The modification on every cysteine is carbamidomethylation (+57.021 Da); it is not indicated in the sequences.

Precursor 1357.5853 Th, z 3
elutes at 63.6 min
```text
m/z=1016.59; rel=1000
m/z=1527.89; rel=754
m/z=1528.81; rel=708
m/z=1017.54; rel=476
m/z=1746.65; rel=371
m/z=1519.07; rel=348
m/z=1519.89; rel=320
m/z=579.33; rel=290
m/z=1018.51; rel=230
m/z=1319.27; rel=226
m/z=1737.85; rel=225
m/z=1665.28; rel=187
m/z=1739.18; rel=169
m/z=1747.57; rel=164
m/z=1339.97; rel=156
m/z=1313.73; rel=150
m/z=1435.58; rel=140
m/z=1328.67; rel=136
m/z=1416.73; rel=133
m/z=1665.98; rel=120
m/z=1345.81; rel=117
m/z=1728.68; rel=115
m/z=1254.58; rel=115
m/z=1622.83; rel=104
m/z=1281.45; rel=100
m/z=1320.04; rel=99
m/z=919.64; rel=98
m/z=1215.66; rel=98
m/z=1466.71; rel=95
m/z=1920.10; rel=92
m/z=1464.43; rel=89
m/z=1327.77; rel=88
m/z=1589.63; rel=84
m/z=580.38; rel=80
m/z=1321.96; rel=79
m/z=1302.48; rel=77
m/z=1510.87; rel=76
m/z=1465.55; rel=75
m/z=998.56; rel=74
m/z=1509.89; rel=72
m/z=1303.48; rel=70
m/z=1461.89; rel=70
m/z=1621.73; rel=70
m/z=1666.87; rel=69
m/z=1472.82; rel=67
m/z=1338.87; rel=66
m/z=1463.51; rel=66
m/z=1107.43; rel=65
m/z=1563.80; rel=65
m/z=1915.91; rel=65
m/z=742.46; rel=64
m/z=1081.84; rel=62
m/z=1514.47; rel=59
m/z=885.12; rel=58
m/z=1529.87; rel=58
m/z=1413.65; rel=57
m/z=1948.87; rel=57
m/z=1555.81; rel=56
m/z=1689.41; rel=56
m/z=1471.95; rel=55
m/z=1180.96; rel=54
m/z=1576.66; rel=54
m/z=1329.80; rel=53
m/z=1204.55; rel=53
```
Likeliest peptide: DNSGSHGSPTSGMLHGVFFSCN(deam)TEFNTGQPPQDSPYGR
Conf.: fairly high
Also possible: nothing close
Theoretical neutral mass: 4069.7232 Da
Cleavages seen: 17 of 37
From protein: Phytanoyl-CoA hydroxylase-interacting protein (Phyhip, Q8K0S0)
Protein positions: 166-203
Precursor neutral mass: 4069.734 Da
Identified fragments:
y5	579.33
b8	742.46
b18^2	885.12
y8	919.64
y9-18	998.56
y9	1016.59
y9 iso1	1017.54
y33^3	1204.55
b13	1215.66
b24^2	1254.58
y36^3	1281.45
b25-18^2 or y37^3	1319.27
b14	1328.67
b14 iso1	1329.80
y13	1416.73
b27^2	1435.58
b28^2	1464.43
b29-18^2	1519.07
b29^2	1527.89
y14	1563.80
b30^2	1576.66
b17	1621.73
y30^2	1665.28
b32^2	1689.41
y32-18^2 or y32-17^2	1728.68
b33^2	1746.65
b19	1915.91
b37^2	1948.87

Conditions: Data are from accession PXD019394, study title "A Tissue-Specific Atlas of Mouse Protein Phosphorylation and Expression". Organism(s): Mus musculus. The sample: run type: fraction series; material: brain; extract: whole proteome, in-gel tryptic digest; fraction: 9. The proteins underwent trypsin digestion. Fragmentation was carried out by CID, with LTQ Orbitrap as the instrument. Fragment m/z values are accurate only to about 0.5.